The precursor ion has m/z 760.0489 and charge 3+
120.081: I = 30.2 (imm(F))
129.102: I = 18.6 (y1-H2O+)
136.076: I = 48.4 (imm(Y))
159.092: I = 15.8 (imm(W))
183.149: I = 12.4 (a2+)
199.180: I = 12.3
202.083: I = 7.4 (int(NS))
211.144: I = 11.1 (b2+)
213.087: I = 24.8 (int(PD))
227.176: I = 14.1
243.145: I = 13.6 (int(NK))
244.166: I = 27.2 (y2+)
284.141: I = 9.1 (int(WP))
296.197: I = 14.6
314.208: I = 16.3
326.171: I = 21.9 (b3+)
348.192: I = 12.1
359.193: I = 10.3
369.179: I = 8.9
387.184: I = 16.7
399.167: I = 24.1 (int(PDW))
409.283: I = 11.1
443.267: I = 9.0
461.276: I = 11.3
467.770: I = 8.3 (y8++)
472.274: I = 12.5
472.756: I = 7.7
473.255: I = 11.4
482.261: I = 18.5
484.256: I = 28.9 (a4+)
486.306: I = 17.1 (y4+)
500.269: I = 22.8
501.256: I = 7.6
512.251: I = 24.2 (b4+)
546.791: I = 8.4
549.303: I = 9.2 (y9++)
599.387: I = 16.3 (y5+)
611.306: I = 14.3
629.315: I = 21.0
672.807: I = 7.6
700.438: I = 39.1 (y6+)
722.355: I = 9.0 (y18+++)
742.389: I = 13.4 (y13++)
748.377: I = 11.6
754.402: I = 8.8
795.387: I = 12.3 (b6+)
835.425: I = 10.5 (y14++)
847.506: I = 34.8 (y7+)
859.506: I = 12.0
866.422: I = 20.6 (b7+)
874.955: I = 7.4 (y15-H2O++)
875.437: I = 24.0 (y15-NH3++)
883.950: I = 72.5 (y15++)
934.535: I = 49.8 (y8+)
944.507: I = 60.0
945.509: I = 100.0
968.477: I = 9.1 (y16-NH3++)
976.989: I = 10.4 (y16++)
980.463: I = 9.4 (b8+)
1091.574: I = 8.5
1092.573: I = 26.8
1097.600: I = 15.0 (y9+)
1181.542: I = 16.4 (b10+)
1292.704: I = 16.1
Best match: LPDWPWANSNYSFTINKPK
Posterior probability: 0.98
Alternative assignments: none in contention
Molecular formula: C108H152N26O29
Error: +1.3 ppm
Bond coverage: 15 of 18
Protein: Peptidase M1 membrane alanine aminopeptidase (Celly_1304, F0RH91)
Residues: 574-592
Observed mass: 2277.125 Da
Order not shown by the fragments: S9-N10, N16-K17, P18-K19

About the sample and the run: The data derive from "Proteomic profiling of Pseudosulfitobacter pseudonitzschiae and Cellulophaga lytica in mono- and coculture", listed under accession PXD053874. The study covers Cellulophaga lytica and Pseudosulfitobacter pseudonitzschiae. Sample conditions: material: cells from agar colonies; medium: RMAR agar (1.2% agar). Peptides were produced with trypsin as the protease. The spectra come from Orbitrap Exploris 480, and fragmentation was by HCD.